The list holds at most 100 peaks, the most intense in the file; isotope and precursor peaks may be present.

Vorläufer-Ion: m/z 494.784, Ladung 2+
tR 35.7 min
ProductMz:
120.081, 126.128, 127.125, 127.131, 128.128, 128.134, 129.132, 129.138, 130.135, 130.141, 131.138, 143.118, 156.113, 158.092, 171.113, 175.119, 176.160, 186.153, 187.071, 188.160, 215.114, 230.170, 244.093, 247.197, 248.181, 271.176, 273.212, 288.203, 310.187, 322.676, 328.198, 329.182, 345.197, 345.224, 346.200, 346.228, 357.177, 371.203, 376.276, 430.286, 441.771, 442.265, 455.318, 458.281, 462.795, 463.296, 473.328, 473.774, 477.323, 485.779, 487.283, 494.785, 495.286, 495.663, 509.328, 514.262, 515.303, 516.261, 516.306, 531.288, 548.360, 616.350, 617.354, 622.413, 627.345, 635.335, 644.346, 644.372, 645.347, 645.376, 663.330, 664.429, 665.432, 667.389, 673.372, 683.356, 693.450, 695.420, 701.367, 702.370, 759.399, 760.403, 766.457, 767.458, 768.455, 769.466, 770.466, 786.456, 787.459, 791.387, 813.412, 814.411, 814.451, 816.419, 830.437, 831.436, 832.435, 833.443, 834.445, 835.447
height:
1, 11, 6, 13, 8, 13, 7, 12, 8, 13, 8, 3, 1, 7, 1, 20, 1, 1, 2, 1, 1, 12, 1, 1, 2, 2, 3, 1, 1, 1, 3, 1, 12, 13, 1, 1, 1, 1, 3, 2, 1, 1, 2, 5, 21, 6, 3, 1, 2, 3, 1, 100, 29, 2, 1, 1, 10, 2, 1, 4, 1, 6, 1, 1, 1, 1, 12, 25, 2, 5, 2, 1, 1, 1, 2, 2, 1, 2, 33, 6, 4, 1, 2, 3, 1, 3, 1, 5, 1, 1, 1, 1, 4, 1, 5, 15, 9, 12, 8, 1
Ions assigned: y1 +R 175.12; y2 +I 288.20; y3 +G 345.22; y5 +GE 531.29; y6 +L 644.37; b1 +(+229.16)-D 345.20; b2 +L 458.28; b3 +G 515.30; b4 +E 644.35; b5 +G 701.37; b6 +I 814.45; y1-NH3 158.09; y2-NH3 271.18; y3-NH3 328.20; y5-NH3 514.26; y6-NH3 627.35; b5-H2O 683.36; a2 430.29; a4 616.35; a5 673.37; a6 786.46; precursor-H2O++ 485.78; precursor++ 494.79; int LG-CO 143.12; int LG 171.11; int GE 187.07; int GEG 244.09; int LGEG 357.18; whole tag 230.17; reporter 126.13; reporter 127.13; reporter 127.13; reporter 128.13; reporter 128.13; reporter 129.13; reporter 129.14; reporter 130.14; reporter 130.14; reporter 131.14; b1 isotope 346.20; y3 isotope 346.23; precursor++ isotope 495.29; b3 isotope 516.31; a4 isotope 617.35; b4 isotope 645.35; y6 isotope 645.38; b5 isotope 702.37; a6 isotope 787.46
Leading candidate: (+229.16)-DLGEGIR [0.50] / (+229.16)-DIGEGIR [0.50]
I/L variants: identical fragment masses.
Observed mass: 987.553 Da

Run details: Origin (species): Drosophila melanogaster. Sample details: run type: fraction series; strain: w1118; material: thorax (skeletal muscle), male; mixed conditions: age 1 week and 8 weeks; fraction: 6. Digestion of the proteins employed trypsin. The instrument in this experiment was Orbitrap Fusion; ions were fragmented by HCD.